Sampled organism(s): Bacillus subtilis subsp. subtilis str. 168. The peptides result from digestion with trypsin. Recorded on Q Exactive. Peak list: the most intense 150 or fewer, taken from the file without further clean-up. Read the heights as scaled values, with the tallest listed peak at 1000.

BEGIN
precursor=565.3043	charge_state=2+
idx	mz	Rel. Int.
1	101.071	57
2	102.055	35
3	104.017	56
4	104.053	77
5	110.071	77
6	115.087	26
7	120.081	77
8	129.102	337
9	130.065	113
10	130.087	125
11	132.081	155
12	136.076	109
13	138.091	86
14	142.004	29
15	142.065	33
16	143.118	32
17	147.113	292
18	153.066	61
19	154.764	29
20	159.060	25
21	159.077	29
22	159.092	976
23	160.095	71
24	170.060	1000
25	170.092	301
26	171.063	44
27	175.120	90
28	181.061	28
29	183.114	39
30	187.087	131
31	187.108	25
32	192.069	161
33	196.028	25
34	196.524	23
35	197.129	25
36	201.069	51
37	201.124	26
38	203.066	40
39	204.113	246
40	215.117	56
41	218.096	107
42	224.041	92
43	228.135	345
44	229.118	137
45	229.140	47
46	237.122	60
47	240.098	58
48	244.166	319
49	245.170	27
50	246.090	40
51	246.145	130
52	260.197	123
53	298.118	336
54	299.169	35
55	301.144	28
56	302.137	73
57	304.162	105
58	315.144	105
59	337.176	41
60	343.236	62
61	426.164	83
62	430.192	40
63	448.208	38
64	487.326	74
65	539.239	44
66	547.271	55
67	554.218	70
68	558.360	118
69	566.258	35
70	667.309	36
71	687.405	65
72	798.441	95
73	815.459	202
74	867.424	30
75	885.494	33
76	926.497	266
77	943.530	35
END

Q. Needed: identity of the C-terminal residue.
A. K, that is, lysine.

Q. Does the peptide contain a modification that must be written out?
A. No.

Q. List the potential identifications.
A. WQQEAGGLIK 99%

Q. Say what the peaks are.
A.
147.113: y1
260.197: y2
487.326: y5
244.166: y5++
558.360: y6
687.405: y7
815.459: y8
943.530: y9
315.144: b2
129.102: y1-H2O
130.087: y1-NH3
798.441: y8-NH3
926.497: y9-NH3
298.118: b2-NH3
228.135: int GGL
101.071: imm. Q
102.055: imm. E
159.092: imm. W
160.095: imm. W M+1
229.140: int GGL M+1

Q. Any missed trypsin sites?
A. Zero.

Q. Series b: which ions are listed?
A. b2.

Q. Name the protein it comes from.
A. N-acetylglucosamine-6-phosphate deacetylase (nagA, O34450), residues 164 to 173.

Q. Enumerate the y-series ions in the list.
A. y1, y2, y5, y6, y7, y8 and y9.